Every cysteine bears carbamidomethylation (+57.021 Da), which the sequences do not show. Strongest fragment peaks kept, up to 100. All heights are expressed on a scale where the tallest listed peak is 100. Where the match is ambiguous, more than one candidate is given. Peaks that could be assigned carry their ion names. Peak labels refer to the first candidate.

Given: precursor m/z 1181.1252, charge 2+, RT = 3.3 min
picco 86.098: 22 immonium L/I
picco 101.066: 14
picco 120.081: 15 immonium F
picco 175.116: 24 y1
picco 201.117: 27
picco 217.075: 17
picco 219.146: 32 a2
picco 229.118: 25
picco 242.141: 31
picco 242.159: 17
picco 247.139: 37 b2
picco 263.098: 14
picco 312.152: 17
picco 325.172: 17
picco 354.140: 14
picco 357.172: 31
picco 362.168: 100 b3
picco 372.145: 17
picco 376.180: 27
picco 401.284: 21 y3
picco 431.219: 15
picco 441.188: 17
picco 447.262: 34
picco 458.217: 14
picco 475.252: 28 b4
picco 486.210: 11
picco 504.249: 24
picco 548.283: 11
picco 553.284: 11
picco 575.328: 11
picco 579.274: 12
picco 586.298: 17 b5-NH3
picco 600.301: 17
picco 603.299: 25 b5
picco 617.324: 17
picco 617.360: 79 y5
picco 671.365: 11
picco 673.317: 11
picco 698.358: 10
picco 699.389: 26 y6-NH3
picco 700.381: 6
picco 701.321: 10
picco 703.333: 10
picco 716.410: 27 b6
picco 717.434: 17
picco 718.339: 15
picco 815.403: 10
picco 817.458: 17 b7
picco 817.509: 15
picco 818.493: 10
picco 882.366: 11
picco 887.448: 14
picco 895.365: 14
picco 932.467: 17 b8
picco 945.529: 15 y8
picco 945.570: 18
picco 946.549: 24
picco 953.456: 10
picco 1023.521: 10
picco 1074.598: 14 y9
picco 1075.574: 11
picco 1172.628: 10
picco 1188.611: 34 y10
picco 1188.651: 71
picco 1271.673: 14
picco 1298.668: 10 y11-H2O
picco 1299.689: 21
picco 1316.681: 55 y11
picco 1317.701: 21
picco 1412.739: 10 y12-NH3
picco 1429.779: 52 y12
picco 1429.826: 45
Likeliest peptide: VFDIQITDLQNEQTVSEILR [99%]
Chemical formula: C103H169N27O36
Calculated mass: 2360.2224 Da
Precursor error: +5.7 ppm
Explained intensity: 43%
Backbone bonds with an ion: 14 of 19
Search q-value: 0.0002
Observed mass: 2360.236 Da

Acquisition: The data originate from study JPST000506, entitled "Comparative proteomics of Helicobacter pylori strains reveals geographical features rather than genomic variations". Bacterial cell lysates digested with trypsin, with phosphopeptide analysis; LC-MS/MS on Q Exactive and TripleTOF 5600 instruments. The sample: organism: Helicobacter pylori. Digestion was done with trypsin.